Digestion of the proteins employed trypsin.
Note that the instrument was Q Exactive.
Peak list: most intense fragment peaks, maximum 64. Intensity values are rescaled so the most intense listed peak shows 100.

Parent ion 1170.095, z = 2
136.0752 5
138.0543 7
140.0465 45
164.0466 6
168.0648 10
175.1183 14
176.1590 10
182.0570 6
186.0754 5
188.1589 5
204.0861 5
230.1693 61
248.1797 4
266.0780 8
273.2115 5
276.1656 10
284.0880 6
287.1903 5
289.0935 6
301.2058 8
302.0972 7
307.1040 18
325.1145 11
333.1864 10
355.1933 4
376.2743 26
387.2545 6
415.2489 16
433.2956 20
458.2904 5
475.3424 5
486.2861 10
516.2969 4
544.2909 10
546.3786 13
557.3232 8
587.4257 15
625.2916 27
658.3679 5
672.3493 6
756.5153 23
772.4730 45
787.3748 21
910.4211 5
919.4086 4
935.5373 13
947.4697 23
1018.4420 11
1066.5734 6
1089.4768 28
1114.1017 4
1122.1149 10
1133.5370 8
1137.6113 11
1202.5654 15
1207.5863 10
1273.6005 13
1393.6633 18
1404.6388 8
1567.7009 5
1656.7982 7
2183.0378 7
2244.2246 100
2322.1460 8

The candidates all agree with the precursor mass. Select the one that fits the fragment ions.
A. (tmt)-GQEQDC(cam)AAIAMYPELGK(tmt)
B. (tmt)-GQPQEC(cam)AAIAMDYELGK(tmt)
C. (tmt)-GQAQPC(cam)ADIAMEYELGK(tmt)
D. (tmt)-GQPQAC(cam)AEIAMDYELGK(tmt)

Pick A, (tmt)-GQEQDC(cam)AAIAMYPELGK(tmt). Compare the matched b and y ions: 18 for A, 5 for B, 6 for C and 5 for D.

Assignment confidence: 0.99
Assignments:
mz,ion
376.27,y1
433.30,y2
546.38,y3
772.47,y5
935.54,y6
1066.57,y7
1137.61,y8
287.19,b1
415.25,b2
544.29,b3
672.35,b4
787.37,b5
1018.44,b7
1089.48,b8
1202.57,b9
1273.60,b10
1404.64,b11
1567.70,b12
387.25,a2
516.30,a3
136.08,Y immonium
230.17,cleaved tag